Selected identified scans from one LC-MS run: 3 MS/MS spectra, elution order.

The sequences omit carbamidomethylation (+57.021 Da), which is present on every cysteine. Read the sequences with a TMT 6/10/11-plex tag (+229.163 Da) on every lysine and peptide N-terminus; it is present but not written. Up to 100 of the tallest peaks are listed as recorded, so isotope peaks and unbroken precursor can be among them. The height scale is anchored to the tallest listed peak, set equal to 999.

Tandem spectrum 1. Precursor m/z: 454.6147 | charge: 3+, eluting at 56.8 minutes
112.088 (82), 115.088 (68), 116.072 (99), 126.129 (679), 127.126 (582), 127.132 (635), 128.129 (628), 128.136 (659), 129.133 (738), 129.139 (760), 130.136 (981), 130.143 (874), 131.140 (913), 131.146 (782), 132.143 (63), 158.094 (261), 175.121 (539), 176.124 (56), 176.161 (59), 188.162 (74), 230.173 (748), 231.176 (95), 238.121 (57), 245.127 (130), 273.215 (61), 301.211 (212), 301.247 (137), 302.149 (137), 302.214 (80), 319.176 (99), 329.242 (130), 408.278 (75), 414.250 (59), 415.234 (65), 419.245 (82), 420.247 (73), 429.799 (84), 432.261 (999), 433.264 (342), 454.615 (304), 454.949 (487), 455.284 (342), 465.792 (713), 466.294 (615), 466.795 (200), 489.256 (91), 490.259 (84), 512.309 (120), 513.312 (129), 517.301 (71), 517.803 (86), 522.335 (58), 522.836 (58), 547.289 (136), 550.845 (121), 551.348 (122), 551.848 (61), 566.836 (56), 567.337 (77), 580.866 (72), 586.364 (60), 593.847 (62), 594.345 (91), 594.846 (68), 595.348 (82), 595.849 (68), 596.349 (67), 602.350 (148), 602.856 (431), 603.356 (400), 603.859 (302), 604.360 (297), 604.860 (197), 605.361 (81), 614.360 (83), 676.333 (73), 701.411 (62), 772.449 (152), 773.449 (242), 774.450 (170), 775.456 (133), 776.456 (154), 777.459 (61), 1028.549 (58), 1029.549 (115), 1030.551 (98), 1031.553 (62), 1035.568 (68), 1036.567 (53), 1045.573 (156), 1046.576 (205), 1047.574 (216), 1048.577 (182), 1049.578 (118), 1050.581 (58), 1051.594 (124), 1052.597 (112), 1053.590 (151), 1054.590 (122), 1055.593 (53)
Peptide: VKEDLGSR
Conf.: 0.99
Mass error: +10.5 ppm | Intensity explained: 69% | Bond coverage: 7 of 7 | Order not shown by the fragments: none
Annotation: y4+ at 432.26; tag reporter at 130.14; tag reporter at 131.14; tag reporter at 130.14; tag reporter at 131.15; tag reporter at 129.14; tag ion at 230.17; tag reporter at 129.13; b4++ at 465.79; tag reporter at 126.13; tag reporter at 128.14; tag reporter at 127.13; tag reporter at 128.13; b4++ isotope at 466.29; tag reporter at 127.13; y1+ at 175.12; parent+++ isotope at 454.95; parent+++ 2nd isotope at 455.28; y4+ isotope at 433.26; parent+++ at 454.62; y1-NH3+ at 158.09; b4++ 2nd isotope at 466.80; y3-NH3+ at 302.15; a1+ at 301.25; y5+ at 547.29; b1+ at 329.24; y2-NH3+ at 245.13; b6++ isotope at 551.35; b6++ at 550.85; y3+ at 319.18; tag ion isotope at 231.18; y7++ isotope at 517.80; R-NH3 immonium at 112.09; b3++ at 408.28; y6+ at 676.33; y7++ at 517.30; y4-NH3+ at 415.23; tag reporter isotope at 132.14; b6++ 2nd isotope at 551.85; y4-H2O+ at 414.25; b5++ isotope at 522.84; b5++ at 522.34; y1+ isotope at 176.12

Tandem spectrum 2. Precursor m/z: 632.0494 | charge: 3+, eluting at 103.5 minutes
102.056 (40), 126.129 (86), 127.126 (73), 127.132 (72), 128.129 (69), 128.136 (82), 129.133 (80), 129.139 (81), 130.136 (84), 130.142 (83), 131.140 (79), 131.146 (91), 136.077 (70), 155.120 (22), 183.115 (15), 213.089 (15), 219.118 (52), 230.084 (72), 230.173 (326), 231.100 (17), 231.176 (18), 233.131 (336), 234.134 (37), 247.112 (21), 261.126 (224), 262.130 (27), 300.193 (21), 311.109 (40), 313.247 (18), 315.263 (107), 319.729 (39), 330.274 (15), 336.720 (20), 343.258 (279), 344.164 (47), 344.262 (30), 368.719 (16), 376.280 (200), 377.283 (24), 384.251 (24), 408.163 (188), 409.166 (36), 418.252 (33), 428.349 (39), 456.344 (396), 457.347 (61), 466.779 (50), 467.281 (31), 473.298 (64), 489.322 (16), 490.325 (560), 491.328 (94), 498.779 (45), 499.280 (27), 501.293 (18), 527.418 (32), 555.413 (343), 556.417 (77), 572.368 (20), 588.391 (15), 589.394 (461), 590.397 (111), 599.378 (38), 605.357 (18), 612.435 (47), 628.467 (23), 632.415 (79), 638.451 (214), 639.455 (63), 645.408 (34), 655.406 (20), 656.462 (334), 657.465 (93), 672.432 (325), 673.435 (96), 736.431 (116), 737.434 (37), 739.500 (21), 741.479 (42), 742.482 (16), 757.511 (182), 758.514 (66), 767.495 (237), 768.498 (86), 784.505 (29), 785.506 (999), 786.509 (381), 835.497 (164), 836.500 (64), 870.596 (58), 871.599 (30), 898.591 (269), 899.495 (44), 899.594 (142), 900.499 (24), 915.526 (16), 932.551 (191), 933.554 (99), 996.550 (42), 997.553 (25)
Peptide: IIVTEIPYM[+15.9949]VNK
Conf.: 0.99
Mass error: +11.2 ppm | Intensity explained: 93% | Bond coverage: 11 of 11 | Order not shown by the fragments: none
Annotation: b5+ at 785.51; y2+ at 490.33; y3+ at 589.39; b2+ at 456.34; b5+ isotope at 786.51; b3+ at 555.41; PY-CO internal at 233.13; b4+ at 656.46; tag ion at 230.17; y4-CH4SO+ at 672.43; b1+ at 343.26; b6+ at 898.59; b5-H2O+ at 767.50; PY internal at 261.13; b4-H2O+ at 638.45; y1+ at 376.28; y6-CH4SO+ at 932.55; PYM[+15.9949] internal at 408.16; a5+ at 757.51; y5-CH4SO+ at 835.50; b6+ isotope at 899.59; y4+ at 736.43; y3+ isotope at 590.40; a1+ at 315.26; y6-CH4SO+ isotope at 933.55; y4-CH4SO+ isotope at 673.44; y2+ isotope at 491.33; b4+ isotope at 657.47; tag reporter at 131.15; tag reporter at 126.13; b5-H2O+ isotope at 768.50; tag reporter at 130.14; tag reporter at 130.14; tag reporter at 128.14; tag reporter at 129.14; tag reporter at 129.13; tag reporter at 131.14; b3+ isotope at 556.42; tag reporter at 127.13; tag reporter at 127.13; Y immonium at 136.08; tag reporter at 128.13; a5+ isotope at 758.51; y5-CH4SO+ isotope at 836.50; y2-NH3+ at 473.30; b4-H2O+ isotope at 639.46; b2+ isotope at 457.35; a6+ at 870.60; M[+15.9949]V-CO internal at 219.12; y6-CH4SO++ at 466.78; y6++ at 498.78; y5+ at 899.50; y6+ at 996.55; E immonium at 102.06; YM[+15.9949] internal at 311.11; a2+ at 428.35; y4+ isotope at 737.43; PY-CO internal isotope at 234.13; PYM[+15.9949] internal isotope at 409.17; a3+ at 527.42; y6-CH4SO++ isotope at 467.28; b1+ isotope at 344.26; a6+ isotope at 871.60; PY internal isotope at 262.13; y6++ isotope at 499.28; y6+ isotope at 997.55; y1+ isotope at 377.28; y5+ isotope at 900.50; a4+ at 628.47; M[+15.9949]V internal at 247.11; y3-NH3+ at 572.37; y4-CH4SO++ at 336.72; tag ion isotope at 231.18; TE internal at 231.10; y4++ at 368.72; TE-H2O internal at 213.09

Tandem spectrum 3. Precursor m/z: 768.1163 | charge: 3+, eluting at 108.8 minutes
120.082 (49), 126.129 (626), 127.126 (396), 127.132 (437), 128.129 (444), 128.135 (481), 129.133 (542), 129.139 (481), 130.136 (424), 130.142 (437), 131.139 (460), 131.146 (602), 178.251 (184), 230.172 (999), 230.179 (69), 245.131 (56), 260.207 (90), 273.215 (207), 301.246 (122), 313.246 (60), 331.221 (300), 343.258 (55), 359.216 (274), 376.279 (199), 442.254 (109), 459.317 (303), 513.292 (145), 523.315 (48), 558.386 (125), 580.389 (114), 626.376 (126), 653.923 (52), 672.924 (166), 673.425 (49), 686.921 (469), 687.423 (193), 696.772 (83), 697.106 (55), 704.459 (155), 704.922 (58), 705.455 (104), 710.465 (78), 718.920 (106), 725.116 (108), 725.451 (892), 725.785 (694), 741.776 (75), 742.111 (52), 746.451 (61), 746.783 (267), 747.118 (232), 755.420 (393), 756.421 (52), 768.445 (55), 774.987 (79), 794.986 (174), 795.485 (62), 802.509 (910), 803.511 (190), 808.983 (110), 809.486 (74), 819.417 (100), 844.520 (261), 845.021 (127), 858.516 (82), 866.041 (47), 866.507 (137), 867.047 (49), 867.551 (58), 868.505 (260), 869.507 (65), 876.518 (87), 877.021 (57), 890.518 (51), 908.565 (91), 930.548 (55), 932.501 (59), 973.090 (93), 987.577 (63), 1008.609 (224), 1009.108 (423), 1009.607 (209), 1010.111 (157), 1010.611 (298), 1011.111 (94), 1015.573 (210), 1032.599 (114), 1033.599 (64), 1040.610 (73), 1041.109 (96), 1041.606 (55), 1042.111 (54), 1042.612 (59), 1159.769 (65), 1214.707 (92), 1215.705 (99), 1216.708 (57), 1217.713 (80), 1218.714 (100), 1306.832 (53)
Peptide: EM[+15.9949]ALELFKPFVM[+15.9949]K
Conf.: 0.90
Mass error: +8.1 ppm | Intensity explained: 58% | Bond coverage: 6 of 12 | Order not shown by the fragments: M2-E5, F7-K8, P9-V11
Annotation: tag ion at 230.17; y5-CH4SO+ at 802.51; tag reporter at 126.13; tag reporter at 131.15; tag reporter at 129.13; tag reporter at 129.14; tag reporter at 128.14; tag reporter at 131.14; tag reporter at 128.13; tag reporter at 127.13; tag reporter at 130.14; tag reporter at 130.14; tag reporter at 127.13; b5-CH4SO+ at 755.42; y2-CH4SO+ at 459.32; a1+ at 331.22; b1+ at 359.22; parent-CH4SO+++ at 746.78; b6-CH4SO+ at 868.51; parent-CH4SO+++ isotope at 747.12; b7-CH4SO+ at 1015.57; y1+ at 376.28; y5-CH4SO+ isotope at 803.51; b3-CH4SO+ at 513.29; y5+ at 866.51; b4-CH4SO+ at 626.38; y3-CH4SO+ at 558.39; b2-CH4SO+ at 442.25; b8++ at 718.92; y4-CH4SO+ at 705.46; b5+ at 819.42; y6-CH4SO+ at 1159.77; b6-CH4SO+ isotope at 869.51; b6+ at 932.50; y7-CH4SO+ at 1306.83; b5-CH4SO+ isotope at 756.42; b11++ at 890.52; F immonium at 120.08; y2+ at 523.32

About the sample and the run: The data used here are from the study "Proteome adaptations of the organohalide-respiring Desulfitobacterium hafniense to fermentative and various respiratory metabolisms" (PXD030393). Source species: Desulfitobacterium hafniense DCB-2. Sample details: strain: DCB-2; material: cells; extract: OFF-Gel peptide fraction; fraction: 07. Protein digestion was performed with trypsin. MS instrument: Orbitrap Fusion Lumos | fragmentation: HCD.